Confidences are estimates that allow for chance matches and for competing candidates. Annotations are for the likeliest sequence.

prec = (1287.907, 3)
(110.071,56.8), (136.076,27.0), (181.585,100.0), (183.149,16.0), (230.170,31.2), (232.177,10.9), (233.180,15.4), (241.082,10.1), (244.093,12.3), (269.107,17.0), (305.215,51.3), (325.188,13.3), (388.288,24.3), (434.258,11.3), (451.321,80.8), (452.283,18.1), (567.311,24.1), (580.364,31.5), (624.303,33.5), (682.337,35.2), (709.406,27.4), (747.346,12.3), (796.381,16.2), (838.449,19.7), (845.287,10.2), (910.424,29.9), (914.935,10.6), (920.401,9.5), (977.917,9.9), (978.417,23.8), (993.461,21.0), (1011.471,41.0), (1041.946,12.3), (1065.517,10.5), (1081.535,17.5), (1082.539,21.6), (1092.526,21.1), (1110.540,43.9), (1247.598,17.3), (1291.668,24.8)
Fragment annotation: [(451.321, "y1 +K[+304.2071]"), (580.364, "y2 +E"), (709.406, "y3 +E"), (838.449, "y4 +E"), (1081.535, "y6 +NE"), (1291.668, "y8 +PL"), (452.283, "b1 +[+304.2071]-F"), (567.311, "b2 +D"), (682.337, "b3 +D"), (796.381, "b4 +N"), (910.424, "b5 +N"), (1011.471, "b6 +T"), (1110.540, "b7 +V"), (1247.598, "b8 +H"), (624.303, "b8(2+)"), (993.461, "b6-H2O"), (1092.526, "b7-H2O"), (920.401, "b13-H3PO4(2+)"), (977.917, "b14-H3PO4(2+)"), (1041.946, "b15-H3PO4(2+)"), (1082.539, "a7"), (244.093, "int. DQ"), (269.107, "int. HM"), (325.188, "int. NPL"), (110.071, "Imm-H"), (136.076, "Imm-Y"), (305.215, "intact tag")]
Peptide call: [+304.2071]-FDDNNTVHMNS[+79.9663]YDDQLYNPLNEEEEK[+304.2071] [99%]
Elemental formula: C150[13C]14H244N37[15N]4O62PS | Theoretical neutral mass: 3860.7010 Da | Explained intensity: 72% | Protein: AP2 domain transcription factor, putative (PF3D7_0802100, Q8IAM1) | Protein's organism: Plasmodium falciparum

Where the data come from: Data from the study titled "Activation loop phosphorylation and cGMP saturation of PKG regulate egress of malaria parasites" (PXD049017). The origin of the sample is Plasmodium falciparum 3D7. The sample: strain: 3D7; material: schizonts; treatment: compound 2 for 2 h then washout for 15 min; extract: phosphopeptides (SMOAC TiO2 and Fe-NTA), high pH reversed-phase fraction; tmt mix: PKG-GFP control, pkg T695A and pkg T695E lines (rapamycin treated), 3 biological x 2 technical replicates; fraction: 4. Proteins were cut into peptides with trypsin. The instrument in this experiment was Orbitrap Eclipse; ions were fragmented by HCD.